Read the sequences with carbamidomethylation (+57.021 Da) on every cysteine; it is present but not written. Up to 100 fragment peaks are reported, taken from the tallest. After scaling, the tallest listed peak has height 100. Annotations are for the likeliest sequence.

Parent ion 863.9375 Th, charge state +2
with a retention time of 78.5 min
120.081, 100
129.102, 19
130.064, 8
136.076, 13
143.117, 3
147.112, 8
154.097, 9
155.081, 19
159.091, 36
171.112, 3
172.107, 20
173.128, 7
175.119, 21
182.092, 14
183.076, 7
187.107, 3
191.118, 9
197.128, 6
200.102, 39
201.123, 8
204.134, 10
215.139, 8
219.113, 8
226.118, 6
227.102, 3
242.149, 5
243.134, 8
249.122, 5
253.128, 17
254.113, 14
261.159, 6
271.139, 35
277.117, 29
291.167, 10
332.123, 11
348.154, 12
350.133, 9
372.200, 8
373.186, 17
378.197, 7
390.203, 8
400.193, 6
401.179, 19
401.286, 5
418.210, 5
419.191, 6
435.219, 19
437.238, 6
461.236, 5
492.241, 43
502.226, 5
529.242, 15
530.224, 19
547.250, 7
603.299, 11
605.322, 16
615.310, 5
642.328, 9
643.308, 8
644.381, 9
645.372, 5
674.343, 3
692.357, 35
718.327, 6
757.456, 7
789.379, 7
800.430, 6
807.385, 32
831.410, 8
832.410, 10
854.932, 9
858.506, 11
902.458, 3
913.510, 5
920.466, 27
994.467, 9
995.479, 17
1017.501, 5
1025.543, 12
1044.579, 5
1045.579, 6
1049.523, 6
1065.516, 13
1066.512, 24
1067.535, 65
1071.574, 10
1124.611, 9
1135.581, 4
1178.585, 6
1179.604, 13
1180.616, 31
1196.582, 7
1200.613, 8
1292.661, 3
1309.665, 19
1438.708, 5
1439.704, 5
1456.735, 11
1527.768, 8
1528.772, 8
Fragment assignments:
- 147.112: y1
- 204.134: y2
- 291.167: y3
- 378.197: y4
- 435.219: y5
- 492.241: y6
- 605.322: y7
- 692.357: y8
- 807.385: y9
- 920.466: y10
- 1067.535: y11
- 1180.616: y12
- 1309.665: y13
- 1456.735: y14
- 1527.768: y15
- 200.102: b2
- 271.139: b3
- 418.210: b4
- 547.250: b5
- 1292.661: b12
- 129.102: y1-H2O
- 187.107: y2-NH3
- 674.343: y8-H2O
- 902.458: y10-H2O
- 1049.523: y11-H2O
- 1438.708: y14-H2O
- 1439.704: y14-NH3
- 182.092: b2-H2O
- 183.076: b2-NH3
- 253.128: b3-H2O
- 254.113: b3-NH3
- 400.193: b4-H2O
- 401.179: b4-NH3
- 529.242: b5-H2O
- 530.224: b5-NH3
- 642.328: b6-H2O
- 643.308: b6-NH3
- 1017.501: b9-H2O
- 172.107: a2
- 854.932: p-H2O^2+
- 143.117: internal LG-CO
- 171.112: internal LG
- 173.128: internal SL-CO
- 191.118: internal AF-CO
- 201.123: internal SL
- 215.139: internal EI-CO
- 219.113: internal AF
- 243.134: internal EI
- 249.122: internal FE-CO
- 261.159: internal IF
- 277.117: internal FE
- 348.154: internal AFE
- 390.203: internal FEI
- 419.191: internal AAFE
- 461.236: internal AFEI
- 120.081: Imm-F
- 1528.772: y15 M+1
Candidates, best first:
1. QAAFEIFLDSLGGSSGK | high, 99%
Modifications: none
Matched intensity: 68%
Bonds covered: 15 of 16
Protein match: C2 domain-containing protein (PTTT1_LOCUS14182, A0A8J9SZX3)
Location: 248-264
Species: Phaeodactylum tricornutum
Order not shown by the fragments: Q1-A2

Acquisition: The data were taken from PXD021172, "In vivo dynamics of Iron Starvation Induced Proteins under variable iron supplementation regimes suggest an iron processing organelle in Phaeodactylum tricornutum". The sample originates from Phaeodactylum tricornutum. Sample conditions: material: cells. For digestion, trypsin was used. Acquisition instrument: Q Exactive Plus.